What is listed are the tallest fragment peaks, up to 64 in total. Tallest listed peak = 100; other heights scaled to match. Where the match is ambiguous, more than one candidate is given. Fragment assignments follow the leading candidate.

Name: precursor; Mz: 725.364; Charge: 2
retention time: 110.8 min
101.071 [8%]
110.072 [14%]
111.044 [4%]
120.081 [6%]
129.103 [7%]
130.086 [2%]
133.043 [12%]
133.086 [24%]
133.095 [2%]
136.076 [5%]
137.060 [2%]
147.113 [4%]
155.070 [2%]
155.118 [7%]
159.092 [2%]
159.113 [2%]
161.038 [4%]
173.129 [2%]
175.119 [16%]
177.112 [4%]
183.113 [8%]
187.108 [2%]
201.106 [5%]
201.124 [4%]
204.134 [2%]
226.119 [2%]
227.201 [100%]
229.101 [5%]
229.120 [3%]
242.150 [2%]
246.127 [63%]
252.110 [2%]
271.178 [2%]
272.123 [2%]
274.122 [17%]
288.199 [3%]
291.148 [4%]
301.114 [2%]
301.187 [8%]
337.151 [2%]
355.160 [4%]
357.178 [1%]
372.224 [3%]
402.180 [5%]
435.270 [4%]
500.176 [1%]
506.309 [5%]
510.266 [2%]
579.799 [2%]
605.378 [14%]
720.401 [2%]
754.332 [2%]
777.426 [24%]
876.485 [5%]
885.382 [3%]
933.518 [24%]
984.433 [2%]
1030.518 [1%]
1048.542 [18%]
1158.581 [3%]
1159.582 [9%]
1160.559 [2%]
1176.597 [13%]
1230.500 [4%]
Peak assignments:
y1 175.119
y2 288.199
y3 435.270
y4 506.309
y5 605.378
y6 720.401
y7 777.426
y8 876.485
y9 933.518
y10 1048.542
y11 1176.597
b2 274.122
b3 402.180
y2-NH3 271.178
y10-H2O 1030.518
y11-H2O 1158.581
y11-NH3 1159.582
y11-H2O²⁺ 579.799
b4-NH3 500.176
a1 133.043
a2 246.127
internal-LQ 242.150
internal-DGV 272.123
internal-QDG 301.114
internal-LQD 357.178
imm Q 101.071
imm F 120.081
Rank 1: C(cam)LQDGVGDVAFLR
Certainty: 99%
Other candidates: none
Elemental formula: C62H100N18O20S
Share of listed intensity explained: 51%
Bond coverage: 11 of 12
Precursor neutral mass: 1448.713 Da

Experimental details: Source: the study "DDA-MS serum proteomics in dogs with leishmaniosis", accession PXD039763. The sample was sourced from Canis lupus familiaris. Pooled serum digested with trypsin, optionally ProteoMiner-enriched or SCX-fractionated (100, 200, 400 mM NH4HCO3); iRT peptides added; nanoLC 120 min gradient, Q Exactive Plus DDA Top10. The sample: material: serum; extract: SCX elution 100 mM NH4HCO3. Peptides were produced with trypsin as the protease.